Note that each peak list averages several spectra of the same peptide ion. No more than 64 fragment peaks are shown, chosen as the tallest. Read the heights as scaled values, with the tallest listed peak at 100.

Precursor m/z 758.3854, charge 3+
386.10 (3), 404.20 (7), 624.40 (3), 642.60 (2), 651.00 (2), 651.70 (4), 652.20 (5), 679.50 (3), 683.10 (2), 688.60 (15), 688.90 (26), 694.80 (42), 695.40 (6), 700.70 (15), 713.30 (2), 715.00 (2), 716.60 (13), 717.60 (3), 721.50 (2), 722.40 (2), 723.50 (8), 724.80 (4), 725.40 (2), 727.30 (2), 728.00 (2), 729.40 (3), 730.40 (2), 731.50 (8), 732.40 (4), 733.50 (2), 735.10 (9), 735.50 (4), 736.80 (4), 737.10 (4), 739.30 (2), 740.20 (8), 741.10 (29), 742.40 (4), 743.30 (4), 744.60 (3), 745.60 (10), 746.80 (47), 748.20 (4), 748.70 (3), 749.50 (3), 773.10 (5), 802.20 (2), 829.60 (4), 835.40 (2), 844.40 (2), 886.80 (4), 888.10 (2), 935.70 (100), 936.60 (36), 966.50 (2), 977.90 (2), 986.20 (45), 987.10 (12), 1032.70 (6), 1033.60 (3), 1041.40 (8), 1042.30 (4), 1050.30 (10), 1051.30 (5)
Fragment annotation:
404.20,b4
679.50,y5
700.70,y17^3+
716.60,y11^2+
729.40,b7
741.10,b13^2+
773.10,y12^2+
829.60,y13^2+
935.70,y15^2+
986.20,y16^2+
1050.30,y17^2+ or b18^2+
Best match: SSQTPDLIEMQNHIIMFLR [99%]
PTMs: none | Chemical formula: C99H161N27O30S2 | Theoretical neutral mass: 2272.1344 Da

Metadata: Taxonomy: Rattus norvegicus. Tandem mass spectra were obtained by CID. Low-resolution MS/MS; allow 0.5 m/z on fragment masses.